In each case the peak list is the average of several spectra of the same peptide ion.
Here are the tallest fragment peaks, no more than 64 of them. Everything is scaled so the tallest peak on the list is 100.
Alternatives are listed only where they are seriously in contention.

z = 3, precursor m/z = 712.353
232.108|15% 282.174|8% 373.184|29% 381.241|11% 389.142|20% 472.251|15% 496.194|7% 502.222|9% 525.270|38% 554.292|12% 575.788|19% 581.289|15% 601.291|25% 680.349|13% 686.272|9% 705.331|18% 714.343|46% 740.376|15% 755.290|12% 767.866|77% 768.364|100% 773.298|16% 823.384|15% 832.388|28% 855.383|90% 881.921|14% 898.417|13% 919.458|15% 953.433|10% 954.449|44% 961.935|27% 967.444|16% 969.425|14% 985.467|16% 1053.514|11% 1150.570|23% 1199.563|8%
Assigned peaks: 525.270 [y5], 855.383 [y9], 954.449 [y10 +V], 1053.514 [y11 +V], 1150.570 [y12 +P], 575.788 [y12^2], 767.866 [y16^2], 832.388 [y17^2 +E], 881.921 [y18^2 +V], 961.935 [y19^2 +C[+57.0215]], 373.184 [b3 +VIC[+57.0215]], 472.251 [b4 +V], 601.291 [b5 +E], 898.417 [b8 +PAE], 823.384 [y17-18^2], 967.444 [b9-18], 389.142 [int C[+57.0215]VE], 502.222 [int IC[+57.0215]VE], 581.289 [int PAESPV], 768.364 [y16^2+i]
ID: VIC[+57.0215]VEPAESPVVSGGEPGSHK (very high, 99%)
Modified residues: carbamidomethylation on C3
Theoretical neutral mass: 2134.0365 Da
Residues the ladder does not order: V1-I2, P6-E8, S13-E16, P17-K21

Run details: Taxon: Zea mays. Fragmentation used: CID.